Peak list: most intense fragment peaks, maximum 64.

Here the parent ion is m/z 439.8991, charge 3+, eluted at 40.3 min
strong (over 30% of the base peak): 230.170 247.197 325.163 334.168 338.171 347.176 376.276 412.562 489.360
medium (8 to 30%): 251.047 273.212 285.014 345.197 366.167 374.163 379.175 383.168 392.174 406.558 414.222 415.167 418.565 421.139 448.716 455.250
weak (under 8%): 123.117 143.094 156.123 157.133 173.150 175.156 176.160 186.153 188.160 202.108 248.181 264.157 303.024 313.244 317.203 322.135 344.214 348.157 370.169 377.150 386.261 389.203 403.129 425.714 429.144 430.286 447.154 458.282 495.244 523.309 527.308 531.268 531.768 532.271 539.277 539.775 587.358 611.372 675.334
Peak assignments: cleaved tag 230.170, y1 376.276, y2 489.360, b1 345.197, precursor-CH4SO(3+) 418.565, a2 430.286, a1 317.203, b2 458.282
Hits:
* (tmt)-DLM(ox)ADLK(tmt) plus a calcium ion in place of two protons (+37.947 Da), site not determined 25%
* other 75%
Observed mass: 1316.675 Da

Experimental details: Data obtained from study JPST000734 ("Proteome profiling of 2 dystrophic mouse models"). The material is from Mus musculus. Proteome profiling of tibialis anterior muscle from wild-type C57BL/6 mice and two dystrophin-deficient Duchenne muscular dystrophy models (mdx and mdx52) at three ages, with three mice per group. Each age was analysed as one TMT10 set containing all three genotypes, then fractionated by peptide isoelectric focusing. Conditions of this sample: strain: C57BL/6 background; material: tibialis anterior muscle; health: mixed: healthy and Duchenne muscular dystrophy models; time: 16 weeks of age; multiplexed genotypes: wild type, mdx, mdx52 (3 mice each); fraction: IEF fraction 26. Cleaved with trypsin. MS instrument: Q Exactive | fragmentation: HCD.